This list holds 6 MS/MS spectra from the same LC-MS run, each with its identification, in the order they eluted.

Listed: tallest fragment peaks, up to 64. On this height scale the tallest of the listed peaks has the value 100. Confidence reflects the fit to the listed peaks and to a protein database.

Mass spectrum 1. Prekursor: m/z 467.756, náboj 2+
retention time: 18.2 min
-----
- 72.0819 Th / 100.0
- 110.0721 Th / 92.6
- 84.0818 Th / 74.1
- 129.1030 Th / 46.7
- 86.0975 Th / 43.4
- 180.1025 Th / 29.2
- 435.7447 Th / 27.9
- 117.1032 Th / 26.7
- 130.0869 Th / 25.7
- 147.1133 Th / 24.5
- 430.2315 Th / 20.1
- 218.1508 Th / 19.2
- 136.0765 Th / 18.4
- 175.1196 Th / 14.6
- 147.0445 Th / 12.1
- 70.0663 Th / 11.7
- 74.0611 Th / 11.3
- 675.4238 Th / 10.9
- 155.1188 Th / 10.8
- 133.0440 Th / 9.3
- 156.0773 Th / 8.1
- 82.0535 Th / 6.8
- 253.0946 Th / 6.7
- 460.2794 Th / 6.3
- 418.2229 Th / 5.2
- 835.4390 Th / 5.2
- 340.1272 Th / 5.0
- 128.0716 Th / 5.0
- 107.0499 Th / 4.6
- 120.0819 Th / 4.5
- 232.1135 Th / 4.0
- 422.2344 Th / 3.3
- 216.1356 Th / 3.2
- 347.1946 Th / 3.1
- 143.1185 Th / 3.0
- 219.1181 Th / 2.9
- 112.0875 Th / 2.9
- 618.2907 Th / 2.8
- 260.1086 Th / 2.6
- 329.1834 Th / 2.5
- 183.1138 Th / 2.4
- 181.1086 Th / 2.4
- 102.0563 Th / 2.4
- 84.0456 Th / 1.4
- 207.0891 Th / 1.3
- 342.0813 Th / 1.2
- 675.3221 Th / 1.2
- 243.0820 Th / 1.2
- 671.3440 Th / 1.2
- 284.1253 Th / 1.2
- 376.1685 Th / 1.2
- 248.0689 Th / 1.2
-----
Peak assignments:
| m/z | ion |
|---|---|
| 72.0819 | imm. V |
| 84.0818 | imm. K-NH3 |
| 129.1030 | y1-H2O |
| 86.0975 | imm. L/I |
| 130.0869 | y1-NH3 |
| 147.1133 | y1 |
| 218.1508 | y2 |
| 133.0440 | imm. C(cam) |
| 460.2794 | y4 |
| 418.2229 | y7 2+ |
| 835.4390 | y7 |
| 232.1135 | a2 |
| 347.1946 | y3 |
| 260.1086 | b2 |
| 329.1834 | y3-H2O |
| 102.0563 | imm. E |
| 84.0456 | imm. E-H2O |
| 376.1685 | C[Carbamidomethyl]SK internal |
Peptide candidates:
#1 VC[Carbamidomethyl]SKLEAK | 99%
PTMs: carbamidomethylation on C2
Bonds covered: 6 of 7
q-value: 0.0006
Observed mass: 933.497 Da
Order not shown by the fragments: S3-K4

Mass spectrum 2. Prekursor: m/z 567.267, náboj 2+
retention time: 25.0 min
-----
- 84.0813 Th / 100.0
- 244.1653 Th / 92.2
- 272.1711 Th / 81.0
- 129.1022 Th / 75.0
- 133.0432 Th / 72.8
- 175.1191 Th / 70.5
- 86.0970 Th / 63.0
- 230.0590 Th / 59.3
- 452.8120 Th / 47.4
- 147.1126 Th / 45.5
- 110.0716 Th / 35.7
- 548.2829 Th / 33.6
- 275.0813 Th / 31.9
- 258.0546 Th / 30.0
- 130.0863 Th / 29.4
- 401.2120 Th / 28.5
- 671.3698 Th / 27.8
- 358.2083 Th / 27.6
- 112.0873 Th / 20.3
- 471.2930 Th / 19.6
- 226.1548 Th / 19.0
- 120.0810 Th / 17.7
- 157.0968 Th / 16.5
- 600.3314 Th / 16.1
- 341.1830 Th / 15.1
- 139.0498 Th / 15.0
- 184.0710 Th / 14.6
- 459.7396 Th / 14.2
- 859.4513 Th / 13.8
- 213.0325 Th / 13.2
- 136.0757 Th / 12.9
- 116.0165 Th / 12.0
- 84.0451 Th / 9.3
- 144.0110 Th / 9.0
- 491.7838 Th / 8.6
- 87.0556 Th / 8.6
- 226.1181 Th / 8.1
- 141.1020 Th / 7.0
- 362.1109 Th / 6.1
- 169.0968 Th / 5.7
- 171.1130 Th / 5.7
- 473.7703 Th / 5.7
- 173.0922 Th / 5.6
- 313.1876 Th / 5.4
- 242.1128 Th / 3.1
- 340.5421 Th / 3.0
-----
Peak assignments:
| m/z | ion |
|---|---|
| 84.0813 | imm. K-NH3 |
| 244.1653 | y2 |
| 129.1022 | y1-H2O |
| 133.0432 | a1 |
| 86.0970 | imm. L/I |
| 147.1126 | y1 |
| 275.0813 | b2 |
| 258.0546 | b2-NH3 |
| 130.0863 | y1-NH3 |
| 671.3698 | y6 |
| 358.2083 | y3 |
| 471.2930 | y4 |
| 226.1548 | y2-H2O |
| 600.3314 | y5 |
| 341.1830 | y3-NH3 |
| 859.4513 | y8 |
| 84.0451 | imm. E-H2O |
| 87.0556 | imm. N |
| 362.1109 | b3 |
Peptide candidates:
#1 C[Carbamidomethyl]NSTAELNPK | 99%
PTMs: carbamidomethylation on C1
Bonds covered: 8 of 9
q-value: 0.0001
Observed mass: 1132.519 Da
Order not shown by the fragments: C1-N2

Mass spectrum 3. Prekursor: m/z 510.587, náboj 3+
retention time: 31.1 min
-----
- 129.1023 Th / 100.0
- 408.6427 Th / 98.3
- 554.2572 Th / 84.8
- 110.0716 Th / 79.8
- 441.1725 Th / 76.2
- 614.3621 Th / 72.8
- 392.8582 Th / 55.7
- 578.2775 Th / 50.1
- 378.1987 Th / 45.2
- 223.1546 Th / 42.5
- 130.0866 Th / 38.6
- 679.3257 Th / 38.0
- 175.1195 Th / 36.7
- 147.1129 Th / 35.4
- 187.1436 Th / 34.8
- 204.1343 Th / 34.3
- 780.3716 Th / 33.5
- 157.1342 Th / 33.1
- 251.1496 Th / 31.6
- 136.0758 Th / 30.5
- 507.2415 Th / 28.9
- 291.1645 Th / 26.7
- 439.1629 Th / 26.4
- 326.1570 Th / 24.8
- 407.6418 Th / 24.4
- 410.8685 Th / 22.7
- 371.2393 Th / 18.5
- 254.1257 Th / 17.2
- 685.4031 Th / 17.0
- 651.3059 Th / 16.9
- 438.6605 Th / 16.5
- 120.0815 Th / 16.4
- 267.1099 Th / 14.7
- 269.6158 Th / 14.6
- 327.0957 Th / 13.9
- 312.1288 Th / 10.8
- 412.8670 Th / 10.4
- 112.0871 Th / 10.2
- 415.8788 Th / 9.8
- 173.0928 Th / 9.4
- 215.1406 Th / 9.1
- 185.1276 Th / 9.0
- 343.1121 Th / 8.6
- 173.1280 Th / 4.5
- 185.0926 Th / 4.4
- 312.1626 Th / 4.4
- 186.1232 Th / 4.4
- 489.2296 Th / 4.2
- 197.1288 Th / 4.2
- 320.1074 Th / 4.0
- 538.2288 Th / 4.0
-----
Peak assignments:
| m/z | ion |
|---|---|
| 129.1023 | y1-H2O |
| 554.2572 | b5 |
| 110.0716 | imm. H |
| 441.1725 | b4 |
| 578.2775 | y6 |
| 378.1987 | y4 |
| 130.0866 | y1-NH3 |
| 679.3257 | y7 |
| 147.1129 | y1 |
| 204.1343 | y2 |
| 780.3716 | y8 |
| 507.2415 | y5 |
| 291.1645 | y3 |
| 326.1570 | b6 2+ |
| 254.1257 | y5 2+ |
| 651.3059 | b6 |
| 267.1099 | HE internal |
| 312.1288 | b3 |
| 173.0928 | TA internal |
| 186.1232 | y2-H2O |
| 489.2296 | y5-H2O |
| 197.1288 | PV internal |
Peptide candidates:
#1 SSHELPVTTAESSGK | 99%
PTMs: none
Bonds covered: 12 of 14
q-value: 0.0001
Observed mass: 1528.739 Da
Order not shown by the fragments: S1-H3

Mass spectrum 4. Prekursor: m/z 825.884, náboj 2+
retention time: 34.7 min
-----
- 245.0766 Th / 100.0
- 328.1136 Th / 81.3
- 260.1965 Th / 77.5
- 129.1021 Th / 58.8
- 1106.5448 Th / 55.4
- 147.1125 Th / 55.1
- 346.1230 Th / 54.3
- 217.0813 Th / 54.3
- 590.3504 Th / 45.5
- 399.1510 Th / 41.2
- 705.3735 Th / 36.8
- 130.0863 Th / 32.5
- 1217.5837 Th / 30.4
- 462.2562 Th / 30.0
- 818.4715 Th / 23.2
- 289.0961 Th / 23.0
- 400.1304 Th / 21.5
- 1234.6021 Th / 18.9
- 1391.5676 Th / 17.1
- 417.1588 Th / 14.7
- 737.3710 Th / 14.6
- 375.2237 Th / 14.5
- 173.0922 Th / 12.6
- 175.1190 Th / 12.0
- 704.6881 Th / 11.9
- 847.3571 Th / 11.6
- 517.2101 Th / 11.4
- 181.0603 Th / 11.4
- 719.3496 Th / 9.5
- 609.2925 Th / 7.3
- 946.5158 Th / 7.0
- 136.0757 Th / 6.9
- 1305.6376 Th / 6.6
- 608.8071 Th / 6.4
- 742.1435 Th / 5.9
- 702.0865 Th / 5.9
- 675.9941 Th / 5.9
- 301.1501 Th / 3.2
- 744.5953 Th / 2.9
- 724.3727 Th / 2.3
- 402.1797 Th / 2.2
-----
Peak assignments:
| m/z | ion |
|---|---|
| 245.0766 | b2 |
| 328.1136 | b3-H2O |
| 260.1965 | y2 |
| 129.1021 | y1-H2O |
| 1106.5448 | y9 |
| 147.1125 | y1 |
| 346.1230 | b3 |
| 217.0813 | a2 |
| 590.3504 | y5 |
| 399.1510 | b4-H2O |
| 705.3735 | y6 |
| 130.0863 | y1-NH3 |
| 1217.5837 | y10-NH3 |
| 462.2562 | y4 |
| 818.4715 | y7 |
| 289.0961 | QC[Carbamidomethyl] internal |
| 1234.6021 | y10 |
| 1391.5676 | b12 |
| 417.1588 | b4 |
| 375.2237 | y3 |
| 173.0922 | TA internal |
| 609.2925 | y10-NH3 2+ |
| 946.5158 | y8 |
| 1305.6376 | y11 |
| 608.8071 | y10-H2O 2+ |
| 301.1501 | TAQ internal |
| 402.1797 | C[Carbamidomethyl]QL internal |
Peptide candidates:
#1 DETAQC[Carbamidomethyl]QLDKSDLK | 99%
PTMs: carbamidomethylation on C6
Bonds covered: 12 of 13
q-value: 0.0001
Observed mass: 1649.753 Da
Order not shown by the fragments: D1-E2

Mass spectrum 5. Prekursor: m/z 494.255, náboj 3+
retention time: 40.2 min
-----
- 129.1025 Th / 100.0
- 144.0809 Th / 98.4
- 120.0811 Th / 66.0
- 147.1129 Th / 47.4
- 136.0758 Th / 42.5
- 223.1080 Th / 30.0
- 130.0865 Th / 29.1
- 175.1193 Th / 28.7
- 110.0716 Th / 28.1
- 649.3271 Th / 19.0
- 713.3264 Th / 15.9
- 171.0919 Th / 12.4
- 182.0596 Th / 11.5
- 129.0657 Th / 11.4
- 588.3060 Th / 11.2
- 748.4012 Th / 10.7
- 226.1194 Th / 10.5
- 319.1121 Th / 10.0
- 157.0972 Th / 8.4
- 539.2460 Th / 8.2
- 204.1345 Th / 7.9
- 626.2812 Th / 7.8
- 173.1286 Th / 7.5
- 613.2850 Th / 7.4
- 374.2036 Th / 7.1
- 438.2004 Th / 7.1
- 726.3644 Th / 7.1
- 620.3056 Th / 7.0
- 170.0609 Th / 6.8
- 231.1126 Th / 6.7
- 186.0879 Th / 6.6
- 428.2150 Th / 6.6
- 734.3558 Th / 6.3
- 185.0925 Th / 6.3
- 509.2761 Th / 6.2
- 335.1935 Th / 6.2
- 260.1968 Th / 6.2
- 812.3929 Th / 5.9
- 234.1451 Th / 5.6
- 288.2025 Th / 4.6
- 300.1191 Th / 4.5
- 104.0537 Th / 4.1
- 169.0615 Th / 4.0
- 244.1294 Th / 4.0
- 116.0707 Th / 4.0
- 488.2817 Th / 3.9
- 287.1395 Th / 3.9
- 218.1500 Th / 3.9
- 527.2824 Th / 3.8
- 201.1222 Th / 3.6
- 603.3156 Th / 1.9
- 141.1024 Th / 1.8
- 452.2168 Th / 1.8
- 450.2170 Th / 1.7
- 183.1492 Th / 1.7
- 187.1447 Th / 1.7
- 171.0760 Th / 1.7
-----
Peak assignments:
| m/z | ion |
|---|---|
| 129.1025 | y1-H2O |
| 120.0811 | imm. F |
| 147.1129 | y1 |
| 130.0865 | y1-NH3 |
| 649.3271 | y6-CH4SO |
| 713.3264 | y6 |
| 129.0657 | b2 |
| 588.3060 | y11-CH4SO 2+ |
| 748.4012 | y7-CH4SO |
| 204.1345 | y2 |
| 374.2036 | y4-CH4SO |
| 438.2004 | y4 |
| 620.3056 | y11 2+ |
| 428.2150 | PSDK internal |
| 812.3929 | y7 |
| 300.1191 | PSD internal |
| 104.0537 | imm. M |
| 527.2824 | PSDKV internal |
Peptide candidates:
#1 GAIPSDKVFQSM[Oxidation]GK | 99%
PTMs: oxidation on M12
Bonds covered: 7 of 13
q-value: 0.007
Observed mass: 1479.743 Da
Order not shown by the fragments: G1-A2, P4-K7, F9-Q10, S11-M12

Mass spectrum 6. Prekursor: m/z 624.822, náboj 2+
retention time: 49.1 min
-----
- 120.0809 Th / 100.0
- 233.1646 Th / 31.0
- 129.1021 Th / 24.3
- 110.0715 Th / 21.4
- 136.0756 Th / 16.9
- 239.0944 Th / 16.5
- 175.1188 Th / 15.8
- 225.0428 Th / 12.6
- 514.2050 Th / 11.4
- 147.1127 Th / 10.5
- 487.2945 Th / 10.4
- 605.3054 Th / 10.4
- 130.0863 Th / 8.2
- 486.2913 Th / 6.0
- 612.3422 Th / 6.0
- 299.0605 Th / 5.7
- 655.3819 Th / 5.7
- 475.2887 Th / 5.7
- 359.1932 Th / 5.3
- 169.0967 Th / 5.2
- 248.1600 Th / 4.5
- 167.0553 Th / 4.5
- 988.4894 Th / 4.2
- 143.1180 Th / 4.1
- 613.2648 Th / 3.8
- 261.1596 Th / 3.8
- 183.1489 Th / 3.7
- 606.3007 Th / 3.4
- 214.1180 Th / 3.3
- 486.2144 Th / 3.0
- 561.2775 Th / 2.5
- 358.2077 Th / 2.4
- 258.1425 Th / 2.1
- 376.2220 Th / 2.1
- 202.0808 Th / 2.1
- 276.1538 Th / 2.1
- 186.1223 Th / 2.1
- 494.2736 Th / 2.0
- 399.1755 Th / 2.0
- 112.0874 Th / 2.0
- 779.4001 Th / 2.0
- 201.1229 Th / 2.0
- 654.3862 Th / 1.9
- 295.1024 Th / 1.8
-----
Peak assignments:
| m/z | ion |
|---|---|
| 120.0809 | imm. F |
| 233.1646 | a2 |
| 129.1021 | y1-H2O |
| 110.0715 | imm. H |
| 514.2050 | DNFH internal |
| 147.1127 | y1 |
| 130.0863 | y1-NH3 |
| 612.3422 | y5 |
| 475.2887 | y4 |
| 359.1932 | y3-NH3 |
| 248.1600 | y2 |
| 988.4894 | y8 |
| 261.1596 | b2 |
| 358.2077 | y3-H2O |
| 376.2220 | y3 |
| 399.1755 | NFH internal |
Peptide candidates:
#1 FLDNFHVQTK | 99%
PTMs: none
Bonds covered: 6 of 9
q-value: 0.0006
Observed mass: 1247.629 Da
Order not shown by the fragments: F1-L2, D3-F5

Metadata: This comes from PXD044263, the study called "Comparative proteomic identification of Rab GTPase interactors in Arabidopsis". The biological material was derived from Arabidopsis thaliana. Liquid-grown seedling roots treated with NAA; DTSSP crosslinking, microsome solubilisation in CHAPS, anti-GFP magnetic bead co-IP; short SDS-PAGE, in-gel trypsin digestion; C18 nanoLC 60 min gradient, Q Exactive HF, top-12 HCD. Proteolytic enzyme: trypsin.